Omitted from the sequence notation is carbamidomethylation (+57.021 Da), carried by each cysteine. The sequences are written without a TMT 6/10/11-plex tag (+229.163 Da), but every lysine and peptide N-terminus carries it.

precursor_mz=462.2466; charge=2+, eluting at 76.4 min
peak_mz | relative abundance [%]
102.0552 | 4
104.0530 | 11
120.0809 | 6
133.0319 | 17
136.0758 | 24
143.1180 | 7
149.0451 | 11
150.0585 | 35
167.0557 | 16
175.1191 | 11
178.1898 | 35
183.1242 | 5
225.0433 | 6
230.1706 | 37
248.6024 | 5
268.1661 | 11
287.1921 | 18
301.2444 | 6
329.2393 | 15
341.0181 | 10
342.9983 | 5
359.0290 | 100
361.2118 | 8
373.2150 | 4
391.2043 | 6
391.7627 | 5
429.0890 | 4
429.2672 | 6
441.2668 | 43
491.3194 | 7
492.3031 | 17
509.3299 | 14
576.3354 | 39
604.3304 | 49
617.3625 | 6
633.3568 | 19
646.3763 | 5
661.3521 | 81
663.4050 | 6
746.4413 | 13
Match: GPGYGIM
Assignment confidence: 95%
Mods: only the fixed ones | Chemical formula: C39[13C]4H67N8[15N]O11S | Matched intensity: 49% | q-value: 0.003 | Neutral mass: 922.479 Da | Specificity: one end was not made by the enzyme | Order taken from the database: P2-G3
Peak labels: 104.0530 imm. M | 136.0758 imm. Y | 150.0585 y_1 | 230.1706 cleaved tag | 287.1921 b_1 | 441.2668 b_3 | 576.3354 a_4 | 604.3304 b_4 | 633.3568 a_5 | 661.3521 b_5

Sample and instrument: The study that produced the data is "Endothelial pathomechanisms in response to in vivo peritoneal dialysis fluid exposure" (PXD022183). This sample is of Homo sapiens origin. Digested with trypsin. Instrument and fragmentation method: Q Exactive, HCD.